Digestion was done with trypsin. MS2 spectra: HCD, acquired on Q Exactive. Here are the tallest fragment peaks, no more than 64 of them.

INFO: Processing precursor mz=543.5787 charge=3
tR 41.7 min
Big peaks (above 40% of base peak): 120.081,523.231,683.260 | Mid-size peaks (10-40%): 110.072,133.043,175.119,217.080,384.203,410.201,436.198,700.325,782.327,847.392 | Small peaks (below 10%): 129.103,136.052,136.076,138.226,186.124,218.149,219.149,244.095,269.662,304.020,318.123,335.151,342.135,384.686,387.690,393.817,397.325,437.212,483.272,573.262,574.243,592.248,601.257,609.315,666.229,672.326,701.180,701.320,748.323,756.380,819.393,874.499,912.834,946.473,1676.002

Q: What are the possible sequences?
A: VFHVGC[Carbamidomethyl]FVC[Carbamidomethyl]STC[Carbamidomethyl]R
Confidence: 99%

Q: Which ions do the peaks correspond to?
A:
- y1, 175.119
- y2, 335.151
- y3, 436.198
- y4, 523.231
- y5, 683.260
- y5²⁺, 342.135
- y6, 782.327
- b3, 384.203
- b4, 483.272
- b6, 700.325
- b7, 847.392
- b8, 946.473
- y2-NH3, 318.123
- y5-NH3, 666.229
- a2, 219.149
- a6, 672.326
- a7, 819.393
- immonium H, 110.072
- immonium F, 120.081
- immonium C(cam), 133.043